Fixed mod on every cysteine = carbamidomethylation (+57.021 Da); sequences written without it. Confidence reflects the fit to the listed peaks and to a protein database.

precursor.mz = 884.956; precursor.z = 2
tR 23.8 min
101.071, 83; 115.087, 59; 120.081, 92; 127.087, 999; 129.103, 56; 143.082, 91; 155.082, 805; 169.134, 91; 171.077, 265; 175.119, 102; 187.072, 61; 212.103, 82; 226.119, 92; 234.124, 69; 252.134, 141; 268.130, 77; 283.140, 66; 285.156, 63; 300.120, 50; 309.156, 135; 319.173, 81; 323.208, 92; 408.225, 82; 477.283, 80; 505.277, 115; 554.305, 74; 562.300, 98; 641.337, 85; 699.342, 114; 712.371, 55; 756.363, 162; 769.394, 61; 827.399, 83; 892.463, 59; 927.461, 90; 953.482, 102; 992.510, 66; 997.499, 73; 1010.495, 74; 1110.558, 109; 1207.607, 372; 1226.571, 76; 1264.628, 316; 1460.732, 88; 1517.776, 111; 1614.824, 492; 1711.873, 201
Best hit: GPPGPVGPP[+15.9949]GLAGPPGESGR
Est. probability: 90%
Modified residues: oxidation on P9
Elemental formula: C77H121N23O25
Calculated mass: 1767.8904 Da
Bond coverage: 13 of 19
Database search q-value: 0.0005
Neutral mass: 1767.897 Da
Order not shown by the fragments: P5-V6, G10-L11, P14-E17, S18-G19
Assigned peaks:
127.087: a2
143.082: int(P[+15.9949]G-CO)
155.082: b2
171.077: int(P[+15.9949]G)
175.119: y1
187.072: int(GE)
226.119: int(AGP)
234.124: b3-H2O
252.134: b3
268.130: int(GPP[+15.9949])
309.156: b4
319.173: y3
408.225: int(PGPVG)
477.283: a6
505.277: b6
562.300: b7
641.337: b8-H2O
699.342: y7
756.363: y8
827.399: y9
997.499: y11
1110.558: y12
1207.607: y13
1264.628: y14
1517.776: y17
1614.824: y18
1711.873: y19

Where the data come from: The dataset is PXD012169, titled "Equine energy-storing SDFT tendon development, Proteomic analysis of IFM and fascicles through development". The sample was obtained from Equus caballus. Recorded for this sample: material: superficial digital flexor tendon fascicles; time: 1-2 years. The sample was digested using trypsin. Run on Q Exactive.